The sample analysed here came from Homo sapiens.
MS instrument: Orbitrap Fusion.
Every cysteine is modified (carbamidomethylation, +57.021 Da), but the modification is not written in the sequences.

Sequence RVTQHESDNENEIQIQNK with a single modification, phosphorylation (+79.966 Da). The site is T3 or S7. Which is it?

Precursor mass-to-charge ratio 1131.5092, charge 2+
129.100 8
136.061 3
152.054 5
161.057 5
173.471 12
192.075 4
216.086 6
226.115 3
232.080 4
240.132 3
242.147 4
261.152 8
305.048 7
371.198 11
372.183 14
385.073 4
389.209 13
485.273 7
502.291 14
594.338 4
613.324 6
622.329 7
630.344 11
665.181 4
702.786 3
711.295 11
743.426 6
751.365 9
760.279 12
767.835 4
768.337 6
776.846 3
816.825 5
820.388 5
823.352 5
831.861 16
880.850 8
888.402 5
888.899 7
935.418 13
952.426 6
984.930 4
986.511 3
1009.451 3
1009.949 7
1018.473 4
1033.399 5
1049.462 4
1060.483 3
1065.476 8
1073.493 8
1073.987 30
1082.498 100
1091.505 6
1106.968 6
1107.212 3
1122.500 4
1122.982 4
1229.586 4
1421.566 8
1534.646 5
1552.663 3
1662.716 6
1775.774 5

The site that agrees with b(5) at 622.329 and b(6) at 751.365 is S7 and not T3. Site: S7. Peptide: RVTQHES(ph)DNENEIQIQNK.

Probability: 99%
Identified fragments: {"y(1)-H2O": 129.100, "internal IQ": 242.147, "y(2)": 261.152, "y(3)-H2O": 371.198, "y(3)-NH3": 372.183, "y(3)": 389.209, "b(4)": 485.273, "y(4)": 502.291, "a(5)": 594.338, "y(5)-NH3": 613.324, "b(5)": 622.329, "y(5)": 630.344, "b(12)-H3PO4++": 711.295, "y(6)": 743.426, "b(6)": 751.365, "b(12)++": 760.279, "b(13)-H3PO4++": 767.835, "b(13)-H3PO4++ isotope": 768.337, "b(13)++": 816.825, "b(7)-H3PO4": 820.388, "b(14)-H3PO4++": 831.861, "b(14)++": 880.850, "b(15)-H3PO4++": 888.402, "b(15)-H3PO4++ isotope": 888.899, "b(8)-H3PO4": 935.418, "b(16)-H3PO4++": 952.426, "y(8)": 986.511, "b(17)-H3PO4++": 1009.451, "b(17)-H3PO4++ isotope": 1009.949, "b(8)": 1033.399, "b(9)-H3PO4": 1049.462, "precursor-H3PO4++": 1082.498, "precursor-H2O++": 1122.500, "precursor-NH3++": 1122.982, "y(10)": 1229.586, "b(12)-H3PO4": 1421.566, "b(13)-H3PO4": 1534.646, "b(14)-H3PO4": 1662.716, "b(15)-H3PO4": 1775.774}